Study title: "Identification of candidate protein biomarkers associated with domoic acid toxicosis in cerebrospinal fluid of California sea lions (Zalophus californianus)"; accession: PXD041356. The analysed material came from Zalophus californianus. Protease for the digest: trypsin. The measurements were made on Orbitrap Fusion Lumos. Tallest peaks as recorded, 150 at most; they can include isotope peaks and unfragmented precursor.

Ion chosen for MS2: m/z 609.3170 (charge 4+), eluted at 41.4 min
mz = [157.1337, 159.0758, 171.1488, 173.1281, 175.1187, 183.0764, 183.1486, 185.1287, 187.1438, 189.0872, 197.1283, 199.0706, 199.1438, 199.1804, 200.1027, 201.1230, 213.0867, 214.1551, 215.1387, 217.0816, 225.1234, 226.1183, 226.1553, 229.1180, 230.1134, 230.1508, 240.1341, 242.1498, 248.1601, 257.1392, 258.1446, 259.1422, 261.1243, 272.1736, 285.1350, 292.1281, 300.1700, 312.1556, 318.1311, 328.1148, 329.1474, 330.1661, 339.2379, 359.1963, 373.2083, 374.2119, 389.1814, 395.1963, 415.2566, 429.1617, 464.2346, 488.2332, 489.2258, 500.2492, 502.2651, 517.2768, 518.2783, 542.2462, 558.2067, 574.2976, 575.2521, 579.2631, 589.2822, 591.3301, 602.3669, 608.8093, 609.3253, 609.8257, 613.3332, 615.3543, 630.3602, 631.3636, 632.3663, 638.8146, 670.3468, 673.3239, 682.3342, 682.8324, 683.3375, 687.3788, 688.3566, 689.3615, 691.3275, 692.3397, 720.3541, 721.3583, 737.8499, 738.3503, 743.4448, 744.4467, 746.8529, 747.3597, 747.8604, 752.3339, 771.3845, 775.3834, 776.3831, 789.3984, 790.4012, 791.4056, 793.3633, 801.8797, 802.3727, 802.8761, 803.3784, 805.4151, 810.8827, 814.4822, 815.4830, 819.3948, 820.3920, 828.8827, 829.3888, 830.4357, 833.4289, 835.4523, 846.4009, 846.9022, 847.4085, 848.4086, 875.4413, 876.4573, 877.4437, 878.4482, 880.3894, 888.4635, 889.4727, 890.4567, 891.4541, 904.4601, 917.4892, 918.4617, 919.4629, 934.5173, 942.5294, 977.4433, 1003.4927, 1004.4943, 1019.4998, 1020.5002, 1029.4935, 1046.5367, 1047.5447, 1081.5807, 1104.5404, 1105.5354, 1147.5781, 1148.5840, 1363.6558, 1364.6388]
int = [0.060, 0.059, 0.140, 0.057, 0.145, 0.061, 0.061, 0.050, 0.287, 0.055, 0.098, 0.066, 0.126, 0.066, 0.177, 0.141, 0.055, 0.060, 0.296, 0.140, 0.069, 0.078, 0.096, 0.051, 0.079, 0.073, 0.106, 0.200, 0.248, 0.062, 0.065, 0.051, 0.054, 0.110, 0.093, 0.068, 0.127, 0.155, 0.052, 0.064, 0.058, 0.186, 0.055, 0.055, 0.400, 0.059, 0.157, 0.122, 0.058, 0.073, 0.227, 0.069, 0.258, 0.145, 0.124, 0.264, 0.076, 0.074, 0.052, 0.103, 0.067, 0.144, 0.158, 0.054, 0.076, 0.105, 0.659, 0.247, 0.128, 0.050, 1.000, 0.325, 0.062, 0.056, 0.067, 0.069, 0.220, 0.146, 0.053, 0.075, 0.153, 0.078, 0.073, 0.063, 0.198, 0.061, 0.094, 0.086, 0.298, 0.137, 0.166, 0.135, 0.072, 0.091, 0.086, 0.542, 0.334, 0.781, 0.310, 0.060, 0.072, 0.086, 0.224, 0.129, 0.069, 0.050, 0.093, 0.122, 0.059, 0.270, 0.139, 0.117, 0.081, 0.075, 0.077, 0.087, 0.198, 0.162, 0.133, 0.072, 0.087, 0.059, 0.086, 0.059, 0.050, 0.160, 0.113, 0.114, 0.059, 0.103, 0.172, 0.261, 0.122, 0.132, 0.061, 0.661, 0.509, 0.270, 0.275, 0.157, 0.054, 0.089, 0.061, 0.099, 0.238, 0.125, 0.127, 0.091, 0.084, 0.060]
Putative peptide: KPYQLIAQESETEKPIDSETK
Est. probability: 0.99
Chemical formula: C106H172N26O39
Error: +4.7 ppm
Intensity explained: 40%
Cleavages seen: 16 of 20
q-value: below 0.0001
Protein match: Amino acid transporter (SLC1A3, A0A6J2E3W9)
Protein positions: 521-541
Species: Zalophus californianus
Stretches of unproven order: K1-P2, Y3-Q4, S18-E19, T20-K21
Fragment assignments:
m/z 248.16: y(2)
m/z 464.23: y(4)
m/z 579.26: y(5)
m/z 692.34: y(6)
m/z 789.40: y(7)
m/z 917.49: y(8)
m/z 1046.54: y(9)
m/z 1147.58: y(10)
m/z 574.30: y(10)²⁺
m/z 638.81: y(11)²⁺
m/z 1363.66: y(12)
m/z 682.33: y(12)²⁺
m/z 746.85: y(13)²⁺
m/z 810.88: y(14)²⁺
m/z 846.40: y(15)²⁺
m/z 226.16: b(2)
m/z 517.28: b(4)
m/z 259.14: b(4)²⁺
m/z 630.36: b(5)
m/z 743.44: b(6)
m/z 814.48: b(7)
m/z 230.15: y(2)-H2O
m/z 359.20: y(3)-H2O
m/z 771.38: y(7)-H2O
m/z 673.32: y(12)-H2O²⁺
m/z 737.85: y(13)-H2O²⁺
m/z 801.88: y(14)-H2O²⁺
m/z 802.37: y(14)-NH3²⁺
m/z 500.25: b(4)-NH3
m/z 613.33: b(5)-NH3
m/z 602.37: a(5)
m/z 318.13: int. SET
m/z 329.15: int. AQE
m/z 339.24: int. KPI
m/z 389.18: int. PYQ
m/z 488.23: int. ETEK
m/z 502.27: int. PYQL
m/z 542.25: int. PIDSE
m/z 518.28: b(4) 13C
m/z 631.36: b(5) 13C
m/z 632.37: b(5) 13C2
m/z 682.83: y(12)²⁺ 13C
m/z 683.34: y(12)²⁺ 13C2
m/z 738.35: y(13)-H2O²⁺ 13C
m/z 744.45: b(6) 13C
m/z 747.36: y(13)²⁺ 13C
m/z 747.86: y(13)²⁺ 13C2
m/z 790.40: y(7) 13C
m/z 791.41: y(7) 13C2
m/z 802.88: y(14)-NH3²⁺ 13C
m/z 803.38: y(14)-NH3²⁺ 13C2
m/z 815.48: b(7) 13C
m/z 846.90: y(15)²⁺ 13C
m/z 847.41: y(15)²⁺ 13C2
m/z 1047.54: y(9) 13C
m/z 1148.58: y(10) 13C